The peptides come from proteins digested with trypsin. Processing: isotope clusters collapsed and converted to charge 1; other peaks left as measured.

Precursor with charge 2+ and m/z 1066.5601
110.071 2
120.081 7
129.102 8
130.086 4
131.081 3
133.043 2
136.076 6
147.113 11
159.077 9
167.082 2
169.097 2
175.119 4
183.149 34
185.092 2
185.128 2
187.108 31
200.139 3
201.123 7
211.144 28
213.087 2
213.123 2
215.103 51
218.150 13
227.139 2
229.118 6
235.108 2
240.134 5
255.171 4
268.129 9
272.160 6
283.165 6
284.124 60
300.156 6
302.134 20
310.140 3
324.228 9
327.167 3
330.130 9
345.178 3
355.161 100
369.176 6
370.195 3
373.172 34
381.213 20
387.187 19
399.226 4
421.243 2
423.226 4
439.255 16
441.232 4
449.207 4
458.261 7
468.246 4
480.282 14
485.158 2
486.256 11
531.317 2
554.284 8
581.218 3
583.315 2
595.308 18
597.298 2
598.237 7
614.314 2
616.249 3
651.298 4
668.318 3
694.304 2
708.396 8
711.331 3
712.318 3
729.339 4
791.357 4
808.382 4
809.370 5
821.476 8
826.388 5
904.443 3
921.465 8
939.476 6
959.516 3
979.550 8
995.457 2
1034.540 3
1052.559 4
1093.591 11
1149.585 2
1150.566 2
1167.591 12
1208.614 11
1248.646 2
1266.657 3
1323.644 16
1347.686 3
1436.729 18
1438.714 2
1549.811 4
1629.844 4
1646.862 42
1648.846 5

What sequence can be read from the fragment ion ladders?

The precursor at m/z 1066.5601 with charge 2+ has a neutral mass of 2131.106 Da.

Beginning at water plus a proton (19.018), read the y ions from the C-terminus:
y1 147.113: +128.095 = K
y2 218.150: +71.037 = A
y3 381.213: +163.063 = Y
y4 480.282: +99.069 = V
y5 595.308: +115.026 = D
y6 708.396: +113.088 = L/I
y7 821.476: +113.080 = L/I
y9 979.550: +158.074 = perhaps A + S, or G + T (order unknown)
y10 1093.591: +114.041 = N
y11 1208.614: +115.023 = D
y12 1323.644: +115.030 = D
y13 1436.729: +113.085 = L/I
y14 1549.811: +113.082 = L/I
y15 1646.862: +97.051 = P
End of the y ladder to MH+: 485.25 = an open gap

b ladder, starting at 1.007 for a proton, read from the N-terminus:
b2 215.103: +214.096 = perhaps D + V (order unknown)
b3 302.134: +87.031 = S
b4 373.172: +71.038 = A
b5 486.256: +113.084 = L/I

These singly charged ions give only part of the sequence: <gap 214.096>SALPLLDDN<gap 158.074>LLDVYAK. I and L are not distinguished.

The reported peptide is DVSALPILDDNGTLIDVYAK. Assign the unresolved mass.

214.096 Da is DV, whose residues add up to 214.095.
158.074 Da is GT, whose residues add up to 158.069.
Whole peptide: calculated 2131.105 Da, measured 2131.106.

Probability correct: 0.99
Peak assignments: 355.161: b4-H2O, 284.124: b3-H2O, 215.103: b2, 1646.862: y15, 373.172: b4, 183.149: internal LP-CO, 187.108: a2, 211.144: internal LP, 381.213: y3, 302.134: b3, 595.308: y5, 1436.729: y13, 439.255: internal PILD, 1323.644: y12, 480.282: y4, 218.150: y2, 1093.591: y10, 1208.614: y11, 147.113: y1, 486.256: b5, 324.228: internal LPI, 159.077: internal SA, 554.284: internal PILDD, 708.396: y6, 979.550: y9, 821.476: y7, 129.102: y1-H2O, 201.123: y2-NH3, 458.261: a5, 136.076: imm(Y), 272.160: internal SAL, 229.118: internal LD, 130.086: y1-NH3, 468.246: b5-H2O, 449.207: internal DVYA, 1549.811: y14, 1629.844: y15-NH3, 959.516: y18^2, 345.178: a4, 668.318: internal PILDDN, 200.139: y2-H2O, 131.081: internal SA-CO, 185.128: internal AL, 235.108: internal YA